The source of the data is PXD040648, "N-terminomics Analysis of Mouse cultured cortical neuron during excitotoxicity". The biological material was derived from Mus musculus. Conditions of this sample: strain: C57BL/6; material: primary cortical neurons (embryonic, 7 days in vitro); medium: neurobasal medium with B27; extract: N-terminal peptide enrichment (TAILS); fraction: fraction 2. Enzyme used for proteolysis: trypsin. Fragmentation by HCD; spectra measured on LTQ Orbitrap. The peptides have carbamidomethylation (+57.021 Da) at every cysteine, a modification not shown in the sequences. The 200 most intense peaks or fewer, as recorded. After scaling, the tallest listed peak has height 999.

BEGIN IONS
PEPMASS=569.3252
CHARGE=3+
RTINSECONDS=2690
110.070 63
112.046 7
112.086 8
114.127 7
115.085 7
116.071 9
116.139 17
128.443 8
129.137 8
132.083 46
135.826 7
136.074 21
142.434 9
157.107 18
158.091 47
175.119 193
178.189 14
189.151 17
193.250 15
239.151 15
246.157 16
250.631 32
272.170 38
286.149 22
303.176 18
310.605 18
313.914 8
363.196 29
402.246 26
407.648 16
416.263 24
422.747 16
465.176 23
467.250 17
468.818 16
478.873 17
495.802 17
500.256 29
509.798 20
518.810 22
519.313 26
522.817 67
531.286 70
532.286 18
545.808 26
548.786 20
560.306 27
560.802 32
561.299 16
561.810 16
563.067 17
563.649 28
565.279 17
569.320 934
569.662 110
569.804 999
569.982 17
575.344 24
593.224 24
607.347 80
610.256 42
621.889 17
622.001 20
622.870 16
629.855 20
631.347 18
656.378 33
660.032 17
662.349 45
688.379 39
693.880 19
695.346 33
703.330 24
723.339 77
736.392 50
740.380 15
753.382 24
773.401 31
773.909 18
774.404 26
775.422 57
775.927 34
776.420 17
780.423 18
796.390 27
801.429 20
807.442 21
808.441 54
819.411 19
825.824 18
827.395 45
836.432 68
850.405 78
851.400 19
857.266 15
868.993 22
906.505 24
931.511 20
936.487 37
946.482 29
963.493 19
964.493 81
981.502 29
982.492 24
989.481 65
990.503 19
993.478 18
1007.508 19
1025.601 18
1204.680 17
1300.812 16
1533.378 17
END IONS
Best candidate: K[Dimethyl]YQVDLSK[Dimethyl]GLTNQR - 0.85
Chemical formula: C75H128N22O23
Matched intensity: 33%
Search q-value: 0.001
Source protein: Sodium/potassium-transporting ATPase subunit alpha-2 (Atp1a2, Q6PIE5)
Position in protein: 52-65
Organism: Mus musculus
Observed mass: 1704.954 Da
Residues the ladder does not order: K1-Y2, V4-D5, L10-N12
Fragment matches: 175.12 y(1)+, 303.18 y(2)+, 631.35 y(5)+, 688.38 y(6)+, 422.75 y(7)++, 931.51 y(8)+, 522.82 y(9)++, 629.86 y(11)++, 693.88 y(12)++, 662.35 b(5)+, 775.42 b(6)+, 509.80 b(8)++, 157.11 y(1)-H2O+, 158.09 y(1)-NH3+, 286.15 y(2)-NH3+, 500.26 y(4)-H2O+, 250.63 y(4)-H2O++, 129.14 a(1)+, 563.65 parent-NH3+++, 569.32 parent+++, 112.09 immonium R-NH3, 136.07 immonium Y, 776.42 b(6)+ isotope